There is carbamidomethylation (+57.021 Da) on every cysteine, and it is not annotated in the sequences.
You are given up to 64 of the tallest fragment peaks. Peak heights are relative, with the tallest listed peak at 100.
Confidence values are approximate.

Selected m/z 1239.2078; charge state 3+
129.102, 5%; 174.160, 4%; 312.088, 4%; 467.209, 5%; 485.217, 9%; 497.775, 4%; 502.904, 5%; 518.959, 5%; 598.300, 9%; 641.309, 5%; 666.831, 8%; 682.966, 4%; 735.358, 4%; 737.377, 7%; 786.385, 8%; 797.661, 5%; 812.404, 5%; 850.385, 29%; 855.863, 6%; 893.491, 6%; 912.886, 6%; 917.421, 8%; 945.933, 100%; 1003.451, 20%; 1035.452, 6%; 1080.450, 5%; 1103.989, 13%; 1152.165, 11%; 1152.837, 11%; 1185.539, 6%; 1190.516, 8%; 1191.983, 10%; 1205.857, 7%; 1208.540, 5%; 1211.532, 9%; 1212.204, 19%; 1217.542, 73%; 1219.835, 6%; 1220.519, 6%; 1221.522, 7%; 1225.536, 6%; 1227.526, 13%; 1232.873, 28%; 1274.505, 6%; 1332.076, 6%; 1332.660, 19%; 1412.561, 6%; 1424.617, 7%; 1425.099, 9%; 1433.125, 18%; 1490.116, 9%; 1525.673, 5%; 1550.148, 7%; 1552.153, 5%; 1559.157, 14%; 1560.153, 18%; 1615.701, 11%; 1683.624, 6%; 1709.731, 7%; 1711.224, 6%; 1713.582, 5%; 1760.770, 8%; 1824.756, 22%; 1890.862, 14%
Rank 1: M(+15.99)ISHLHDGQGSSQNSNN(+0.98)GGGGSQDYFERPTSGTFK isolated at M+1 - strong
Theoretical neutral mass: 3713.6037 Da
Peak identities: 945.93 is y(18)^2, 1217.54 is p-CH4SO^3, 850.39 is b(7), 1232.87 is p-H2O^3, 1824.76 is b(17), 1003.45 is y(19)^2, 1332.66 is y(11), 1433.13 is y(28)^2, 1890.86 is y(18), 1559.16 is y(30)^2, 1103.99 is y(21)^2, 1615.70 is y(31)^2, 1152.17 is y(33)^3, 1191.98 is b(24)^2, 598.30 is b(5), 485.22 is b(4), 786.39 is b(7)-CH4SO, 666.83 is y(11)^2, 917.42 is y(17)^2, 1424.62 is y(28)-NH3^2, 1709.73 is b(16), 737.38 is y(7), 1550.15 is y(30)-H2O^2, 1332.08 is y(26)-NH3^2, 1711.22 is b(33)^2, 912.89 is b(17)^2, 893.49 is y(8), 129.10 is y(1)-H2O, 467.21 is b(4)-H2O, 735.36 is b(6)

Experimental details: organism=Candida albicans. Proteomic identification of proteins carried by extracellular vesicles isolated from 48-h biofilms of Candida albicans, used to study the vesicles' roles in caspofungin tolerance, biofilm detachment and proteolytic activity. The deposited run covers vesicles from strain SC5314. Conditions of this sample: strain: SC5314; material: biofilm-derived extracellular vesicles; medium: RPMI 1640 with HEPES; time: 48 h biofilm growth. Enzyme used for proteolysis: trypsin. Note that the instrument was Q Exactive HF.